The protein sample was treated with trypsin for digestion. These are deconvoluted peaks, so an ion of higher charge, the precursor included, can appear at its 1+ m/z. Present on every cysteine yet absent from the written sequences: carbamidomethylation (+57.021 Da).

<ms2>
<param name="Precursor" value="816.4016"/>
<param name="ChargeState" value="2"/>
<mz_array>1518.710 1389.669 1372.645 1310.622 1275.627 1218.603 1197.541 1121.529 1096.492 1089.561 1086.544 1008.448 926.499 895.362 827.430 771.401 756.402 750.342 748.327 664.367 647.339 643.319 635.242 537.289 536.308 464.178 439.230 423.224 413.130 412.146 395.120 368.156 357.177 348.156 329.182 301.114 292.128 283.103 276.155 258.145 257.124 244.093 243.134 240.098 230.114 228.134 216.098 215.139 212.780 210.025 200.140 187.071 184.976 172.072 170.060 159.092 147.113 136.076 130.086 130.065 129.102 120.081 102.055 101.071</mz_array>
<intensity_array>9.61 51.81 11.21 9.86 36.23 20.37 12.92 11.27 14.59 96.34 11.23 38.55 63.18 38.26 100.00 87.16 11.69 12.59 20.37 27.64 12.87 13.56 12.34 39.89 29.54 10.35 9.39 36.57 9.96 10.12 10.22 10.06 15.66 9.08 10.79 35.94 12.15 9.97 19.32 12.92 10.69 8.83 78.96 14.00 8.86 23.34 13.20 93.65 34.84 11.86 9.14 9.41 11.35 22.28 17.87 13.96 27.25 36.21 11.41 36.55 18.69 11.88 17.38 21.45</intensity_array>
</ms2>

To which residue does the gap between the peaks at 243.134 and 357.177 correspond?
That is a gap of 114.043, so it matches asparagine (N) (residue mass 114.043).

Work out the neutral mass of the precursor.
The value is 1630.789 Da, the product of (m/z − 1.00728) and 2.

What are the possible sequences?
1. IENGEYVYQLFQ(deam)K	very high

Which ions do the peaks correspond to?
y6 827.430; y8 1089.561; a2 215.139; b2 243.134; y7 926.499; y11 1389.669; y3 423.224; y10 1275.627; imm(Y) 136.076; int ENG 301.114; y4 536.308; y5 664.367; y1 147.113; int NG 172.072; imm(Q) 101.071; y9 1218.603; y2 276.155; y1-H2O 129.102; imm(E) 102.055; b3 357.177; b9 1096.492; int EN-CO 216.098; y2-H2O 258.145; y5-NH3 647.339; int YQ 292.128; imm(F) 120.081; y1-NH3 130.086; y11-NH3 1372.645; a3 329.182; int NGEY 464.178; int ENG-H2O 283.103; y12 1518.710; int GE 187.071; int EN 244.093

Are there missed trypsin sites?
Missed sites: 0.

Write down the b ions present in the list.
b2, b3 and b9.

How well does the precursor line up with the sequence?
m/z (calc) = 816.4012; error = +0.5 ppm.